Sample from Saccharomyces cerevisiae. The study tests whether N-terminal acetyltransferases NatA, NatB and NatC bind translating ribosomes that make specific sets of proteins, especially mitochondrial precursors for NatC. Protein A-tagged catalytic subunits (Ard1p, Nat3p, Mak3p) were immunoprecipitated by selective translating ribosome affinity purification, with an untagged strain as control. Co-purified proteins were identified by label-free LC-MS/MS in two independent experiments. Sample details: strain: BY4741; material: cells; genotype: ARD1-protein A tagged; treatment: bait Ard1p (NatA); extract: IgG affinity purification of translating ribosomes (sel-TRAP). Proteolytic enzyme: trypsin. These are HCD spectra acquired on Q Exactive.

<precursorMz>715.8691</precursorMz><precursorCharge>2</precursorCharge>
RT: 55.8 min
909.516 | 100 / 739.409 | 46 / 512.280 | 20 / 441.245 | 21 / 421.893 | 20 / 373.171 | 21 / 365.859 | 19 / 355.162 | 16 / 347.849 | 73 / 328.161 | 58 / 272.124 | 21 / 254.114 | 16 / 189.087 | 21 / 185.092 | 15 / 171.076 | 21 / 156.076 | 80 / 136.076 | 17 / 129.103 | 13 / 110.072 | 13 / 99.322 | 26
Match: STTTMGLVQALTAH
Conf.: 0.99
Elemental formula: C60H103N17O21S; Monoisotopic mass: 1429.7235 Da; Backbone bonds with an ion: 7 of 13; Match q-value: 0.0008; Specificity: one end was not made by the enzyme
Assignments: {"immonium H": 110.072, "y1": 156.076, "b2-H2O": 171.076, "b2": 189.087, "b3-H2O": 272.124, "y3": 328.161, "b4-H2O": 373.171, "y4": 441.245, "y5": 512.280, "y7": 739.409, "y9": 909.516}